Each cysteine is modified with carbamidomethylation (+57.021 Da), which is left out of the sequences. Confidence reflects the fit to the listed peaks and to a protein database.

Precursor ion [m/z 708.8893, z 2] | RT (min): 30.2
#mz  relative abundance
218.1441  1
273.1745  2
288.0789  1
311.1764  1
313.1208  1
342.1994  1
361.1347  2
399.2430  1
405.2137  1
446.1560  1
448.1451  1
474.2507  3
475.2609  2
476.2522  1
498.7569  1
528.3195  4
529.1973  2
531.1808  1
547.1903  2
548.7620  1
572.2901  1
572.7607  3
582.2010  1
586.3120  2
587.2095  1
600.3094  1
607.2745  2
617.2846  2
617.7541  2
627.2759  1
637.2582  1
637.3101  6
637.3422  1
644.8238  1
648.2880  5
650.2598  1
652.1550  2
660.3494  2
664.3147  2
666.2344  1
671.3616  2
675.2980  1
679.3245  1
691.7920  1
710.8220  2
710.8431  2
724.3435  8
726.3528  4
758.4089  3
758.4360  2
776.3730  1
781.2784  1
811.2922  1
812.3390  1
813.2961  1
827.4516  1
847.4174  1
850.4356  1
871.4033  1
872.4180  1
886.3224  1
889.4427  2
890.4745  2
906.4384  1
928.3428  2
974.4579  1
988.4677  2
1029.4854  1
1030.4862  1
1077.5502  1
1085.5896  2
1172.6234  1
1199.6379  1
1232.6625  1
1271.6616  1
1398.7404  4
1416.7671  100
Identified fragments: 528.3195 is y5, 758.4360 is y7, 758.4089 is b6, 889.4427 is b7, 1085.5896 is b9, 1199.6379 is b10, 600.3094 is b10^2, 872.4180 is b7-17
Hits:
  RPYLEVMPVNAK [strong, 90%]
Theoretical neutral mass: 1415.7595 Da
Share of listed intensity explained: 7%
Bond coverage: 5 of 11
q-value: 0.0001
Protein match: Probable branched-chain-amino-acid aminotransferase (BruAb2_0559, Q578F8)
Residues: 141-152
Taxon: Brucella abortus
Order not shown by the fragments: R1-E5, P8-V9, A11-K12

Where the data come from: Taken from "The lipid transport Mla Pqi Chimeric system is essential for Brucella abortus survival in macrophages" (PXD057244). The sample derives from Brucella abortus. Sample conditions: material: cell lysate; extract: Strep-tag affinity pull-down of MpcA (MagStrep XT beads). The peptides come from proteins digested with trypsin. Instrument for these spectra: timsTOF Pro.